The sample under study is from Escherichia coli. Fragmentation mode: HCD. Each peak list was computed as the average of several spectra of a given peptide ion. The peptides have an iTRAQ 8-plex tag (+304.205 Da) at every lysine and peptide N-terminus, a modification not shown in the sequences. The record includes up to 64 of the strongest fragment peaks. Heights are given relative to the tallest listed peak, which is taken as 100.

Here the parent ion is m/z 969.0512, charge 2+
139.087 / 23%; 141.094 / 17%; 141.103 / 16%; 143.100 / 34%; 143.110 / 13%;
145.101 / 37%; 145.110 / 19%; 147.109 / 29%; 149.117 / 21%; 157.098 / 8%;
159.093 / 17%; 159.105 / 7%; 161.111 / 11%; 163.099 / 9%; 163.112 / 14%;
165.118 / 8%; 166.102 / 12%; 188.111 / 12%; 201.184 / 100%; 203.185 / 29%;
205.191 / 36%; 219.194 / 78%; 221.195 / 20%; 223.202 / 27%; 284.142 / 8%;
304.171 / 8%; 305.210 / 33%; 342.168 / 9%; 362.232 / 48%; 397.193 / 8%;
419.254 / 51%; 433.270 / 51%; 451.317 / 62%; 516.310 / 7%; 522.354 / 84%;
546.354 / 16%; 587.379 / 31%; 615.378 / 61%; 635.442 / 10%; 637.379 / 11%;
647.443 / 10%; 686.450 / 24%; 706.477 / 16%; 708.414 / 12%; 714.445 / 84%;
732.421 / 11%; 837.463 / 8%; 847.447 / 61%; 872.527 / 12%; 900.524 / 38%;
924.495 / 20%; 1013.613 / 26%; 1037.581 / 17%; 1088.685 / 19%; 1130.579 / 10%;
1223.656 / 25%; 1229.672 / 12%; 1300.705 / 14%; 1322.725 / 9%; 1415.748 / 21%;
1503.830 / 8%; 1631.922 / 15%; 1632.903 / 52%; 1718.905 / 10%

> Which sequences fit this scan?
GGPVVWLSEADAK
Match confidence: confident

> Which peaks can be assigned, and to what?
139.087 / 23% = unknown; 141.094 / 17% = unknown; 141.103 / 16% = unknown; 143.100 / 34% = unknown; 143.110 / 13% = unknown;
145.101 / 37% = unknown; 145.110 / 19% = unknown; 147.109 / 29% = unknown; 149.117 / 21% = unknown; 157.098 / 8% = unknown;
159.093 / 17% = imm. W; 159.105 / 7% = unknown; 161.111 / 11% = unknown; 163.099 / 9% = unknown; 163.112 / 14% = unknown;
165.118 / 8% = unknown; 166.102 / 12% = unknown; 188.111 / 12% = unknown; 201.184 / 100% = unknown; 203.185 / 29% = unknown;
205.191 / 36% = unknown; 219.194 / 78% = unknown; 221.195 / 20% = unknown; 223.202 / 27% = unknown; 284.142 / 8% = unknown;
304.171 / 8% = unknown; 305.210 / 33% = intact tag; 342.168 / 9% = unknown; 362.232 / 48% = b1; 397.193 / 8% = unknown;
419.254 / 51% = b2; 433.270 / 51% = unknown; 451.317 / 62% = y1; 516.310 / 7% = b3; 522.354 / 84% = y2;
546.354 / 16% = unknown; 587.379 / 31% = a4; 615.378 / 61% = b4; 635.442 / 10% = unknown; 637.379 / 11% = y3;
647.443 / 10% = unknown; 686.450 / 24% = a5; 706.477 / 16% = unknown; 708.414 / 12% = y4; 714.445 / 84% = b5;
732.421 / 11% = unknown; 837.463 / 8% = y5; 847.447 / 61% = unknown; 872.527 / 12% = a6; 900.524 / 38% = b6;
924.495 / 20% = y6; 1013.613 / 26% = b7; 1037.581 / 17% = y7; 1088.685 / 19% = unknown; 1130.579 / 10% = unknown;
1223.656 / 25% = y8; 1229.672 / 12% = b9; 1300.705 / 14% = b10; 1322.725 / 9% = y9; 1415.748 / 21% = b11;
1503.830 / 8% = unknown; 1631.922 / 15% = unknown; 1632.903 / 52% = unknown; 1718.905 / 10% = unknown

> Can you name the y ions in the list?
y1, y2, y3, y4, y5, y6, y7, y8 and y9.

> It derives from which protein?
Respiratory nitrate reductase 1 alpha chain (narG, P09152), residues 1114 to 1126.

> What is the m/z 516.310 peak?
The identity of the m/z 516.310 peak is b3: the first 3 residues (GGP), charge 1+.

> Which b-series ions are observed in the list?
b1, b2, b3, b4, b5, b6, b7, b9, b10 and b11.